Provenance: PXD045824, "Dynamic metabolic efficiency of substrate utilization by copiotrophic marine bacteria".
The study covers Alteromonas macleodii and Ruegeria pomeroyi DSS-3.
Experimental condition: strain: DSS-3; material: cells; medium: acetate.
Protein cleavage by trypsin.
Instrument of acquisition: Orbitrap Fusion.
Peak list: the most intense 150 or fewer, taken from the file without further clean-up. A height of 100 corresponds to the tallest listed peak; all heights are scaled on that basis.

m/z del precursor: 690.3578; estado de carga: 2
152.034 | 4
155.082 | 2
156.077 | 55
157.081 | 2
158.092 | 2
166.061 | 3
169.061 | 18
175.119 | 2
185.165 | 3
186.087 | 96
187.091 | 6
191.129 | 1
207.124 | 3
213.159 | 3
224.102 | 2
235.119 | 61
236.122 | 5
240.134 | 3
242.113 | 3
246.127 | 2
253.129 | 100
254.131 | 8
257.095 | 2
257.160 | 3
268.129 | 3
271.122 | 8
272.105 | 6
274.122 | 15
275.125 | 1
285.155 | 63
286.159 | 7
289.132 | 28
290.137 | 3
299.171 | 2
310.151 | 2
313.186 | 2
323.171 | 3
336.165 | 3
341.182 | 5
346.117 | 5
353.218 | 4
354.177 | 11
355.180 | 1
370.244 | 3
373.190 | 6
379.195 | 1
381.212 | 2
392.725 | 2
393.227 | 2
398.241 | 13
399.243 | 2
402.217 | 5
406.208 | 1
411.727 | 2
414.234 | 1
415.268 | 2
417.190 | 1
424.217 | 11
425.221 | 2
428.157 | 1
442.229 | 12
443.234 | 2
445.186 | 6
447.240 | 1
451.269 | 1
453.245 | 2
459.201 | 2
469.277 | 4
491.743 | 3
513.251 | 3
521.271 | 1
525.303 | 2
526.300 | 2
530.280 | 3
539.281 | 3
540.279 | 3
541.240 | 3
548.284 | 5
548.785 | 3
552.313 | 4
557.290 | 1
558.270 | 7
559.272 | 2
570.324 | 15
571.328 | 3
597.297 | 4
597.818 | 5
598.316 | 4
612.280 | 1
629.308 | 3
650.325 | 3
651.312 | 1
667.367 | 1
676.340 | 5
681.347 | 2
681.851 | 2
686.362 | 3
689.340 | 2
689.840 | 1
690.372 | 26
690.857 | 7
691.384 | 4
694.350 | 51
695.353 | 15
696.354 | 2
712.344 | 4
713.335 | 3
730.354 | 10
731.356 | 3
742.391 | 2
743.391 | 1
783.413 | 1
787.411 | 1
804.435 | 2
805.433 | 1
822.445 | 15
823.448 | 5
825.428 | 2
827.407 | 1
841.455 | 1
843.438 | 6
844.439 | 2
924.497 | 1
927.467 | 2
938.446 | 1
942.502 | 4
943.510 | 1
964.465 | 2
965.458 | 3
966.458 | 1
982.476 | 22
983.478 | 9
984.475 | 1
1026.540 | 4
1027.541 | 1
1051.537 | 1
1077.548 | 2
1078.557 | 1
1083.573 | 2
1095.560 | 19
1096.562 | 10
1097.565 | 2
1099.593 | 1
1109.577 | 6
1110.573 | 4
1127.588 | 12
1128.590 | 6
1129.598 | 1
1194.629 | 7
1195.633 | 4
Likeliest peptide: GQVLC[Carbamidomethyl]KPGSVTPH
How sure: very high
Mods: carbamidomethylation on C5
Error: -1.2 ppm
Bond coverage: 11 of 12
Protein: Elongation factor Tu (tuf1, Q5LMR5)
Residues: 287-299
Termini: one end was not made by the enzyme
Stretches of unproven order: G1-Q2
Fragment matches: y2 (253.129); b2 (186.087); b3 (285.155); y2-H2O (235.119); y1 (156.077); y7 (694.350); int C[Carbamidomethyl]K (289.132); y9 (982.476); y10 (1095.560); b2-NH3 (169.061); y8 (822.445); y7 M+1 (695.353); int LC[Carbamidomethyl] (274.122); b4 (398.241); int PGSVT (442.229); b11 (1127.588); y3 (354.177); y10 M+1 (1096.562); y9 M+1 (983.478); y2 M+1 (254.131); y11 (1194.629); b5 (558.270); b3 M+1 (286.159); b11-H2O (1109.577); b11 M+1 (1128.590); b2 M+1 (187.091); int VLC[Carbamidomethyl] (373.190); y2-H2O M+1 (236.122); int PGSV (341.182); y7-H2O (676.340); y10++ (548.284); y8 M+1 (823.448); int LC[Carbamidomethyl]K (402.217); y11++ (597.818); b11-H2O M+1 (1110.573); y11++ M+1 (598.316); y11 M+1 (1195.633); b10 (1026.540); y6 (597.297); int PGS (242.113); a3 (257.160); a4 (370.244); y9++ (491.743); int VL (213.159); b5-NH3 (541.240); int C[Carbamidomethyl]K M+1 (290.137); y10++ M+1 (548.785); y9-NH3 (965.458); y3-H2O (336.165); b6 (686.362); y5 (540.279); b3-NH3 (268.129); y10-H2O++ (539.281); int VL-CO (185.165); int LC[Carbamidomethyl]-CO (246.127); b4-NH3 (381.212); y1 M+1 (157.081); a2 (158.092); y8++ (411.727); y9-H2O (964.465); int PGSVT M+1 (443.234); y8-H2O (804.435); y10 M+2 (1097.565); b4 M+1 (399.243); precursor-H2O++ (681.347); precursor-NH3++ (681.851); b9 (927.467); int PG (155.082); y10-H2O (1077.548); b5 M+1 (559.272); int PGS-H2O (224.102); y4 (453.245); y7 M+2 (696.354); int LC[Carbamidomethyl] M+1 (275.125); y9 M+2 (984.475); b10 M+1 (1027.541); b7 (783.413); y8-H2O M+1 (805.433); y10-H2O M+1 (1078.557); y3 M+1 (355.180); a11 (1099.593); y9-NH3 M+1 (966.458); b11 M+2 (1129.598)